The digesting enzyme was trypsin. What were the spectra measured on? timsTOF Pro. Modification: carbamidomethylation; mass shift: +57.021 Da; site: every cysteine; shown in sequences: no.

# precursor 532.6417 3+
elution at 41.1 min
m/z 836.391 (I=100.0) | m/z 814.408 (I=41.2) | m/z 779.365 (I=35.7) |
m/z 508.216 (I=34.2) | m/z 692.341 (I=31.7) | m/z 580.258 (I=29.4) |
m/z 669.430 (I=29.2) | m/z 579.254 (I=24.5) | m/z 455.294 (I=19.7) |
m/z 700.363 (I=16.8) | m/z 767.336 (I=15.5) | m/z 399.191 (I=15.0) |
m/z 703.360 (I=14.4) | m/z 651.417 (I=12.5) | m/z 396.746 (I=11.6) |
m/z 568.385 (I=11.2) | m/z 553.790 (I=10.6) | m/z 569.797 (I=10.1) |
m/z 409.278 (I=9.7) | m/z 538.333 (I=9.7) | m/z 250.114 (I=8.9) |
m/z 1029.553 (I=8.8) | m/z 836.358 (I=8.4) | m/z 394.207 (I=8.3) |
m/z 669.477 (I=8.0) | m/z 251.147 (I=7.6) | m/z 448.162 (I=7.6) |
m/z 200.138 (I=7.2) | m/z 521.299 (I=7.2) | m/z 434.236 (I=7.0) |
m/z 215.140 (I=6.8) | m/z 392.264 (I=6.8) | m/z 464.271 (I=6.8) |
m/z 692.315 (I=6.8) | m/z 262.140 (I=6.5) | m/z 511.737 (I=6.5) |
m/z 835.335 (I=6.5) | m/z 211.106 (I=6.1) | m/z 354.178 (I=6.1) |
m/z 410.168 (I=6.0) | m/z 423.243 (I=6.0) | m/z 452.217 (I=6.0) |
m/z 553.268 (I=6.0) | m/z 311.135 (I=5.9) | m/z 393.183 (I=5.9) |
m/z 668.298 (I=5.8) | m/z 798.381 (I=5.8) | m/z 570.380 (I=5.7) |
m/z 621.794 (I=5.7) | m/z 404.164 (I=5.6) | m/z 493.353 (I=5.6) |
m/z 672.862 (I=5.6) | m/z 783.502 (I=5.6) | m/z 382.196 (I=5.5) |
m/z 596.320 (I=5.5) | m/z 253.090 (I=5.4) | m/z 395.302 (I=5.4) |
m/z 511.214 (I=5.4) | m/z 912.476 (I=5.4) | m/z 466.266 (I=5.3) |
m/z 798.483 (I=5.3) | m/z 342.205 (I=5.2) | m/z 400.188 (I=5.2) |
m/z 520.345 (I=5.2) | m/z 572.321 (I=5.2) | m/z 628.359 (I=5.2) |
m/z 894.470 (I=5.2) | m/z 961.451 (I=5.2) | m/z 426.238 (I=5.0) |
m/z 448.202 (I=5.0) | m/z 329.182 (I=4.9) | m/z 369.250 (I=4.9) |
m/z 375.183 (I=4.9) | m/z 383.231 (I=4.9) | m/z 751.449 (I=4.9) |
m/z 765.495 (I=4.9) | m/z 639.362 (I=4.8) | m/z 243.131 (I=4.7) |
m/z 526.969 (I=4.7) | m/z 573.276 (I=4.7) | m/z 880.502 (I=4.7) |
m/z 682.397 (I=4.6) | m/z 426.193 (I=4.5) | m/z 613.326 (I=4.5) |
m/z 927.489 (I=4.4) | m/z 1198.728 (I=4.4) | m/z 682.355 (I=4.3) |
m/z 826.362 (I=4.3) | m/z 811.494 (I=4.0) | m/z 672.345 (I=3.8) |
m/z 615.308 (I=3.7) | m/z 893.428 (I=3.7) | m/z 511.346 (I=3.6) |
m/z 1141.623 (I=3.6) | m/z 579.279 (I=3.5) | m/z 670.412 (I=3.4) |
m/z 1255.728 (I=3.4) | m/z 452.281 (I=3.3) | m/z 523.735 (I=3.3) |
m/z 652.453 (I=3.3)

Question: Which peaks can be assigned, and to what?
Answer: 262.140 [y2]; 455.294 [b4]; 526.969 [p-NH3^3]; 568.385 [b5]; 613.326 [y5]; 651.417 [b6-H2O]; 669.430 [b6]; 682.355 [y6-H2O]; 700.363 [y6]; 765.495 [b7-NH3]; 814.408 [y7]; 927.489 [y8]; 1141.623 [y10]

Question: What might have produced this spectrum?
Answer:
#1 NKVILTLNSTIHDK, 99%
Probably co-isolated: NLGSIADMSR [z=2] - 508.216 [y4]; 579.254 [y5]; 692.341 [y6]; 836.391 [y8]